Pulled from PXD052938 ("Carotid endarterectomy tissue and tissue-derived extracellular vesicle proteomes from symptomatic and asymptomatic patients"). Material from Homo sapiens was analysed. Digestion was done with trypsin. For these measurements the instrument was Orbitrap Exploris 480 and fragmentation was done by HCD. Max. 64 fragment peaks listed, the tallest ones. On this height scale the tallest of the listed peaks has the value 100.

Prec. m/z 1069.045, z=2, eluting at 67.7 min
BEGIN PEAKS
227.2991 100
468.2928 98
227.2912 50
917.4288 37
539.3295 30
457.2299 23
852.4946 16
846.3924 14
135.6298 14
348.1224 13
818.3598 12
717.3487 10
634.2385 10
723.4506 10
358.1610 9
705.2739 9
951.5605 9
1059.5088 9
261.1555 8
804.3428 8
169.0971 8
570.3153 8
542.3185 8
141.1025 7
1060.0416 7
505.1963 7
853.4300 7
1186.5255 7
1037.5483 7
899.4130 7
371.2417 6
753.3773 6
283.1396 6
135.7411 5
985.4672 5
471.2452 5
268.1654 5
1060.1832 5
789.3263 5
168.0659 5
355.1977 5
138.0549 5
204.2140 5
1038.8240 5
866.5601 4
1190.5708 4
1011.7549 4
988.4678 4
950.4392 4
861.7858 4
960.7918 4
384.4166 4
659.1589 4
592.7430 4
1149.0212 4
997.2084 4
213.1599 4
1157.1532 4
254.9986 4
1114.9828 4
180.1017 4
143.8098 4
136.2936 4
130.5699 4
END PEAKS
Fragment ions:
y3+ +PVR 371.2417
y4+ +P 468.2928
y5+ +A 539.3295
y7+ +AL 723.4506
y8+ +E 852.4946
y9+ +V 951.5605
b2+ +LV 213.1599
b4+ +DE 457.2299
b5+ +L 570.3153
b6+ +M[Oxidation] 717.3487
b7+ +E 846.3924
b8+ +A 917.4288
b11+ +PGD 1186.5255
b8-CH4SO+ 853.4300
b8-H2O+ 899.4130
a5+ 542.3185
parent-H2O++ 1060.0416
internal AP-CO 141.1025
internal AP 169.0971
internal M[Oxidation]EA 348.1224
internal DEL 358.1610
internal DELM[Oxidation] 505.1963
Best candidate: LVDELM[Oxidation]EAPGDVEALAPPVR, near certain, 99%
Formula: C93H153N23O32S
Theoretical neutral mass: 2136.0773 Da
Intensity explained: 48%
Source protein: Adhesion G protein-coupled receptor E5 (ADGRE5, P48960)
Taxon: Homo sapiens
Precursor neutral mass: 2136.075 Da